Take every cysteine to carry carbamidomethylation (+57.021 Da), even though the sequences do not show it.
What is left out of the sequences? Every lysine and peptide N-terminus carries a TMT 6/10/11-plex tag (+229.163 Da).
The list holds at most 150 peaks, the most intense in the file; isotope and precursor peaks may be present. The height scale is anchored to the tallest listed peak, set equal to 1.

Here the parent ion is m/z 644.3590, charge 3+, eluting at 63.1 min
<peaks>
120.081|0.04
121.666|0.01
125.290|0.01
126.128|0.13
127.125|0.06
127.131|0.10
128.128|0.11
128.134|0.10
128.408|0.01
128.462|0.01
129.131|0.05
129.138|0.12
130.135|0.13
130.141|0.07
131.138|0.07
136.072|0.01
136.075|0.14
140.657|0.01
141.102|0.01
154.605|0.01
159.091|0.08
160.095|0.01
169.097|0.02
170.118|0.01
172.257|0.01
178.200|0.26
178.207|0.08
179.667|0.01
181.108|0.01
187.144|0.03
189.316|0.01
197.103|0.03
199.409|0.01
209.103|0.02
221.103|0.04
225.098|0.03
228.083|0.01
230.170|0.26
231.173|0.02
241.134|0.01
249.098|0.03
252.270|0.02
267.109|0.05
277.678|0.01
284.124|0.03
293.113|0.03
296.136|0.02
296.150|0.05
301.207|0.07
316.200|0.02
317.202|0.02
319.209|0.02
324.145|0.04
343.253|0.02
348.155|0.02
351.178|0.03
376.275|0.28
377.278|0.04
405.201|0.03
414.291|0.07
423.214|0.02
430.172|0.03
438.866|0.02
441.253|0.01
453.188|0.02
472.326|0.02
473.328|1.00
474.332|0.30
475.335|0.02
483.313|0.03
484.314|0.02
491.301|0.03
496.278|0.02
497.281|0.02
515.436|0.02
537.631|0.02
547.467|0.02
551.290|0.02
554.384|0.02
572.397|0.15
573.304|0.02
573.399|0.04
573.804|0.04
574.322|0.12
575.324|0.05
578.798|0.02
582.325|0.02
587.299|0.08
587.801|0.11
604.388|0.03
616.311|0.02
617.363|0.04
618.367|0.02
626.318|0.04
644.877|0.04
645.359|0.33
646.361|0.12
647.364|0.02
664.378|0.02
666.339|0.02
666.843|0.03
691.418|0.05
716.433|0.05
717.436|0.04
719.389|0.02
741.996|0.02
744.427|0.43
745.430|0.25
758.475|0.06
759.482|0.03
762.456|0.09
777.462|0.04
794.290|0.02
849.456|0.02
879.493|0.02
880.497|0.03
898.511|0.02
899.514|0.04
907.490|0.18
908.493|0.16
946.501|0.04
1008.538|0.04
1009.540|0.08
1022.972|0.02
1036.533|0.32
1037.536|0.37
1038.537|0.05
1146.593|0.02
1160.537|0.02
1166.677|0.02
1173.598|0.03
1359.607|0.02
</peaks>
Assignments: 126.128 = reporter ion, 127.125 = reporter ion, 127.131 = reporter ion, 128.128 = reporter ion, 128.134 = reporter ion, 129.131 = reporter ion, 129.138 = reporter ion, 130.135 = reporter ion, 130.141 = reporter ion, 131.138 = reporter ion, 136.075 = immonium Y, 159.091 = immonium W, 160.095 = immonium W 13C, 230.170 = tag ion, 231.173 = tag ion 13C, 249.098 = int(EH-H2O), 267.109 = int(EH), 293.113 = int(YE), 296.150 = int(HW-CO), 301.207 = b1, 324.145 = int(HW), 376.275 = y1, 377.278 = y1 13C, 414.291 = b2, 423.214 = int(HWV), 430.172 = int(YEH), 453.188 = int(EHW), 473.328 = y2, 474.332 = y2 13C, 475.335 = y2 13C2, 554.384 = y3-H2O, 572.397 = y3, 573.399 = y3 13C, 574.322 = b3, 575.324 = b3 13C, 587.299 = b8 2+, 587.801 = b8 2+ 13C, 716.433 = a5, 717.436 = a5 13C, 744.427 = b5, 745.430 = b5 13C, 758.475 = y4, 759.482 = y4 13C, 879.493 = a6, 880.497 = a6 13C, 907.490 = b6, 908.493 = b6 13C, 1008.538 = a7, 1036.533 = b7, 1037.536 = b7 13C, 1038.537 = b7 13C2, 1173.598 = b8
First choice: ALCAVYEHWVPK
Match confidence: very strong, 99%
Modified residues: only the fixed ones
Formula: C85[13C]8H141N19[15N]2O21S
Calculated mass: 1930.0541 Da
Precursor error: +0.6 ppm
Share of listed intensity explained: 71%
Protein match: UDP-glucose 6-dehydrogenase (Ugdh, O70475)
Precursor neutral mass: 1930.055 Da
Order taken from the database: A4-V5

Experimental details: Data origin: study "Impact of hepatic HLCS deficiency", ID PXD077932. The sample was prepared from Mus musculus. Protease used: trypsin. Acquisition details: instrument Orbitrap Fusion Lumos, fragmentation HCD.